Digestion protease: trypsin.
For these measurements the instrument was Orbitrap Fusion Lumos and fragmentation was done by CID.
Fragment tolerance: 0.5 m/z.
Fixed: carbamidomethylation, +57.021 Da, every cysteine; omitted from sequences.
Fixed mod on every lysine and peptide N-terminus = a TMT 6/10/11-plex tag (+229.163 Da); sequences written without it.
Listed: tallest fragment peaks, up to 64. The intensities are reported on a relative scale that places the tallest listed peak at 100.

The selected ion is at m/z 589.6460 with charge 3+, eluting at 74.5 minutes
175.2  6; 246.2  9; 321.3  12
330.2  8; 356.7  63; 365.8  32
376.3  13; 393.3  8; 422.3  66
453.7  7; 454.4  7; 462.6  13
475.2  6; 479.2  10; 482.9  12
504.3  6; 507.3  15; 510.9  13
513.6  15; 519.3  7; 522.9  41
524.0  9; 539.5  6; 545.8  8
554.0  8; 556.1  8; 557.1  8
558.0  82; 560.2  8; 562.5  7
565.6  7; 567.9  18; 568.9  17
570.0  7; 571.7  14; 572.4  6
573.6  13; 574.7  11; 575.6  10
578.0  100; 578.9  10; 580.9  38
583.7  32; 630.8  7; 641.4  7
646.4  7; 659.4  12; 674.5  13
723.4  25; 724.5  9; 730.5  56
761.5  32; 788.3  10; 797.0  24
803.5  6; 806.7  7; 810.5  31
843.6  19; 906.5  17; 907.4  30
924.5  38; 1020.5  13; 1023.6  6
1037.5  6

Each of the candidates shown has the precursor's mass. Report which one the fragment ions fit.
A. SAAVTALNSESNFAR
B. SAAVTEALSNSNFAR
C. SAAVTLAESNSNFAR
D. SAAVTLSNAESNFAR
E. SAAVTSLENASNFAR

Candidate A: SAAVTALNSESNFAR. The counts of b and y ions that match are 14 for A, 8 for B, 9 for C, 8 for D and 8 for E.

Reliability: 99%
Labelled peaks: 422.3 b7^2+, 730.5 b6, 522.9 b9^2+, 924.5 y8, 365.8 b6^2+, 583.7 precursor-H2O^3+, 761.5 b13^2+, 810.5 y7, 723.4 y6, 797.0 b14^2+, 843.6 b7, 507.3 y4, 376.3 y3-NH3, 462.6 y8^2+, 1020.5 y9-NH3, 659.4 b5, 479.2 b8^2+, 246.2 y2, 724.5 y6 13C, 393.3 y3, 545.8 y10-H2O^2+, 519.3 y9^2+, 641.4 b5-H2O, 630.8 b11^2+, 175.2 y1, 1037.5 y9